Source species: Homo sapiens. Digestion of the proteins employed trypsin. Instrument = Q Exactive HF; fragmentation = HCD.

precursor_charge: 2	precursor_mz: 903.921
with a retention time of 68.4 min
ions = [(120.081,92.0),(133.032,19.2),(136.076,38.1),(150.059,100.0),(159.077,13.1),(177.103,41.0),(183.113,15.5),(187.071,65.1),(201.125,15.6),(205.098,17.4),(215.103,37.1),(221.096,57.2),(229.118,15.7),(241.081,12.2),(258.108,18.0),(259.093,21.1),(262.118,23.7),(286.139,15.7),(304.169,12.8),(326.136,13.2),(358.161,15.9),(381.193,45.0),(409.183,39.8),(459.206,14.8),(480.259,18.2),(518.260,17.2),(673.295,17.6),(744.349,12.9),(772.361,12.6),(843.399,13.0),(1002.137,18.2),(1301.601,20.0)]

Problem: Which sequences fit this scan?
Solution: GFGFVTYATVEEVDAAM - 0.99

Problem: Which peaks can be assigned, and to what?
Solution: 120.081 = imm F, 136.076 = imm Y, 150.059 = y1, 159.077 = internal DA-CO, 177.103 = a2, 187.071 = internal DA, 205.098 = b2, 215.103 = internal VD, 221.096 = y2, 229.118 = internal VE, 241.081 = internal EE-H2O, 258.108 = internal DAA, 259.093 = internal EE, 262.118 = b3, 286.139 = internal VDA, 358.161 = internal VEE, 381.193 = a4, 409.183 = b4, 459.206 = internal TVEE, 772.361 = b7, 843.399 = b8, 1301.601 = b12